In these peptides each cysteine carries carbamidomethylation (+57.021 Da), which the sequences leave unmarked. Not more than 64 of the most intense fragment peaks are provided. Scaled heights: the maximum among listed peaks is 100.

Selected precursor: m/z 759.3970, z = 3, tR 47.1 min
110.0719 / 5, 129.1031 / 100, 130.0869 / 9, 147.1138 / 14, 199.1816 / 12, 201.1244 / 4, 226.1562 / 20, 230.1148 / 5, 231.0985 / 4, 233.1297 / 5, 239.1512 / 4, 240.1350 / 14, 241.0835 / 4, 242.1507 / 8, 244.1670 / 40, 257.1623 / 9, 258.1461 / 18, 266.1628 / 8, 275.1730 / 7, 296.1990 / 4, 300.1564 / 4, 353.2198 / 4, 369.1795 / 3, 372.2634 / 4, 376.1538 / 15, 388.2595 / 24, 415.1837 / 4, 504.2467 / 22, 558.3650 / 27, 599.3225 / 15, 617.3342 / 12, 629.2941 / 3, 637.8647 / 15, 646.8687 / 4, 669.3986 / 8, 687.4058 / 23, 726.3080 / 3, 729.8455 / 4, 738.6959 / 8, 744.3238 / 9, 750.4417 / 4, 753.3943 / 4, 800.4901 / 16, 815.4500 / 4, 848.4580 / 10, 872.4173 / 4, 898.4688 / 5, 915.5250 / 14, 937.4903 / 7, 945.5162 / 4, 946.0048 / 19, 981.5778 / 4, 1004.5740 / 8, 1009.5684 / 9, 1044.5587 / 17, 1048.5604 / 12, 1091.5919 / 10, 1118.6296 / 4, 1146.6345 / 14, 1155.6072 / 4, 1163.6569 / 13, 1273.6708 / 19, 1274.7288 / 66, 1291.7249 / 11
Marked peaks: {"y1 +K": 147.1138, "y2 +Q": 275.1730, "y3 +L": 388.2595, "y5 +GI": 558.3650, "y6 +E": 687.4058, "y7 +I": 800.4901, "y8 +D": 915.5250, "y9 +E": 1044.5587, "y11 +TQ": 1273.6708, "y14++ +DKI": 815.4500, "y16++ +PY": 945.5162, "y17++ +K": 1009.5684, "y1-H2O": 129.1031, "y1-NH3": 130.0869, "y2-H2O": 257.1623, "y2-NH3": 258.1461, "y6-H2O": 669.3986, "y10-NH3": 1155.6072, "b2-H2O": 241.0835, "b3-H2O": 369.1795, "b5-H2O": 629.2941, "b6-H2O": 744.3238, "b7-H2O": 872.4173, "b12-H2O++": 729.8455, "a2": 231.0985, "p-H2O+++": 753.3943, "int(IEG)": 300.1564, "int(PYD)": 376.1538, "int(DIEG)": 415.1837, "int(KPYD)": 504.2467, "int(PYDKI)": 617.3342}
Sequences that fit:
1. EEKPYDKITQEDIEGILQK (0.99)
Modified residues: none; Monoisotopic mass: 2275.1584 Da; Intensity explained: 53%; Bond coverage: 12 of 18; Protein match: Pseudouridylate synthase TRUB1 (TRUB1, Q8WWH5); Organism: Homo sapiens

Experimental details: The sample analysed here came from Homo sapiens. Fragmentation used: HCD.